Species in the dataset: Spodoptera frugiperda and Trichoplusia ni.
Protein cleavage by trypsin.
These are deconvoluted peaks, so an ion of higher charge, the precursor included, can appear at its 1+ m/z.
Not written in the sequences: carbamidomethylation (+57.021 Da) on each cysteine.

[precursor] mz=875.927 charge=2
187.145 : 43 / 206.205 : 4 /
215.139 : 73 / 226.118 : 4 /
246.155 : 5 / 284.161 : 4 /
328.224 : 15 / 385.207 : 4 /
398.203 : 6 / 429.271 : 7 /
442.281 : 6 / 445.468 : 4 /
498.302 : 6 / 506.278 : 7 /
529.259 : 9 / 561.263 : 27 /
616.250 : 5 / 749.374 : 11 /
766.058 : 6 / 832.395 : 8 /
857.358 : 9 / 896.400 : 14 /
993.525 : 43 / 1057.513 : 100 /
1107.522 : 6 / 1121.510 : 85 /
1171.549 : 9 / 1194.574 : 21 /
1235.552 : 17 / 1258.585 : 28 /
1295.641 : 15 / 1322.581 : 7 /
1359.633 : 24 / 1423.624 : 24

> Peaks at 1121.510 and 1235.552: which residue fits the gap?
Taking the difference yields 114.042, in agreement with asparagine (N), residue mass 114.043.

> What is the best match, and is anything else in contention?
1) TLITSNPQM(ox)QDLM(ox)AR - near certain

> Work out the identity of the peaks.
m/z 246.155: y2
m/z 506.278: y4
m/z 749.374: y6
m/z 896.400: y7
m/z 1121.510: y9
m/z 561.263: y9 2+
m/z 1235.552: y10
m/z 1322.581: y11
m/z 1423.624: y12
m/z 215.139: b2
m/z 328.224: b3
m/z 429.271: b4
m/z 442.281: y4-CH4SO
m/z 832.395: y7-CH4SO
m/z 1057.513: y9-CH4SO
m/z 529.259: y9-CH4SO 2+
m/z 1171.549: y10-CH4SO
m/z 1258.585: y11-CH4SO
m/z 1359.633: y12-CH4SO
m/z 498.302: b5-H2O
m/z 187.145: a2
m/z 226.118: int(PQ)

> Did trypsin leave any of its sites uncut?
None.

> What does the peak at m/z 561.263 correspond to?
You are looking at y9 2+ at m/z 561.263, which corresponds to the last 9 residues (PQMQDLMAR), charge 2+.

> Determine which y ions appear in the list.
y2, y4, y6, y7, y9, y10, y11 and y12.

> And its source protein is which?
Ubiquilin-4 (LOC118273975, A0A9R0DBW1, Spodoptera frugiperda), residues 164 to 178 (other genes whose proteins hold it: 2).